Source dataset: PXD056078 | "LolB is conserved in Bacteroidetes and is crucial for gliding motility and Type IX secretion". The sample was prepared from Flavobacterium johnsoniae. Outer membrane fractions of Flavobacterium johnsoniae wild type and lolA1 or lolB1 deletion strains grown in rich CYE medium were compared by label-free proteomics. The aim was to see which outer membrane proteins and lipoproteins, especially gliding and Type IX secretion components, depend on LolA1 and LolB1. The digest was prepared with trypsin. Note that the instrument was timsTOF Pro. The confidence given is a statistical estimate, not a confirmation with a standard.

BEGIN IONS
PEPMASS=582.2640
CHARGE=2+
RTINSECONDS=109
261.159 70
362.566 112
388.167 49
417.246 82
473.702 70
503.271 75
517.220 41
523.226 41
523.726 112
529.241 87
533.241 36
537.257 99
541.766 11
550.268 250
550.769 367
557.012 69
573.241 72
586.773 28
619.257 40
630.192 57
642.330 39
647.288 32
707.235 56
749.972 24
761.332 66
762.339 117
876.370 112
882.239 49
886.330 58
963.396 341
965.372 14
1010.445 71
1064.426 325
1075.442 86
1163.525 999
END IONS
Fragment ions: 261.16 (y2), 417.25 (y4), 647.29 (y6), 761.33 (y7), 876.37 (y8), 963.40 (y9), 1064.43 (y10), 517.22 (b5), 523.73 (y10-H2O^2+), 886.33 (b9-NH3)
Proposed peptide: VTSDNDDGVNK, firm
Molecular formula: C45H74N14O22
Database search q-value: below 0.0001
Protein match: Starch-binding associating with outer membrane (SAMN05444388_103165, A0A1M5KPU8)
Protein positions: 399-409
Protein's organism: Flavobacterium johnsoniae
Precursor neutral mass: 1162.513 Da
Residues whose order the peaks leave open: G8-V9, N10-K11